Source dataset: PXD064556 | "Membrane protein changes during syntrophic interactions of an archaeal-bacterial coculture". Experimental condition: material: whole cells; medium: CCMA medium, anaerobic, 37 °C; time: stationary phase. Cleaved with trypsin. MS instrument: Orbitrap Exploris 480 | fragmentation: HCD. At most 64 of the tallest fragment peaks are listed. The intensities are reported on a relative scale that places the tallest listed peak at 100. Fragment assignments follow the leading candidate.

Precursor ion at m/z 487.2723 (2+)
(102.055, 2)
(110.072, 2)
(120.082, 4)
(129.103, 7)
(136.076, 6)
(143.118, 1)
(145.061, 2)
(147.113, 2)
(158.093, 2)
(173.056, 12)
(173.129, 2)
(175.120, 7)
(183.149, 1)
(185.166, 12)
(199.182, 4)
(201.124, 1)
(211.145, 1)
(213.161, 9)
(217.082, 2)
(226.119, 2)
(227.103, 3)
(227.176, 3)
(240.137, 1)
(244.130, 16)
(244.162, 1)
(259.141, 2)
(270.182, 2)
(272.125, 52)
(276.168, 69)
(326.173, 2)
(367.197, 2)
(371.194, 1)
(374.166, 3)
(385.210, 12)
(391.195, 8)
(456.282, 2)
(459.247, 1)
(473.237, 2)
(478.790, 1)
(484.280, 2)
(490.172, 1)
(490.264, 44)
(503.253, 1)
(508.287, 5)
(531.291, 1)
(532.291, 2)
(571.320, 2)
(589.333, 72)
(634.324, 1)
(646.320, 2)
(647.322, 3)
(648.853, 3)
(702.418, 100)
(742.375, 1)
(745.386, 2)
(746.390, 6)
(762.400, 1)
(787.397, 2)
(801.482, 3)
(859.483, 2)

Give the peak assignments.
* 145.061 = a2
* 158.093 = y1-NH3
* 173.056 = b2
* 175.120 = y1
* 185.166 = int VL-CO
* 213.161 = int VL
* 217.082 = int DT
* 244.130 = a3
* 259.141 = y2-NH3
* 270.182 = int GVL
* 272.125 = b3
* 276.168 = y2
* 367.197 = b4-H2O
* 374.166 = y3-NH3
* 385.210 = b4
* 391.195 = y3
* 456.282 = a5
* 473.237 = y4-NH3
* 484.280 = b5
* 490.264 = y4
* 571.320 = y5-H2O
* 589.333 = y5
* 702.418 = y6
* 801.482 = y7

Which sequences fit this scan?
DGVLVVDTR
Conf.: confident

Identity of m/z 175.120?
m/z 175.120 is labelled y1, which refers to the last residue (R), charge 1+.

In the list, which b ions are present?
b2, b3, b4 and b5.

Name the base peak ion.
The peak at m/z 702.418 is the ion y6, which here means the last 6 residues (LVVDTR), charge 1+.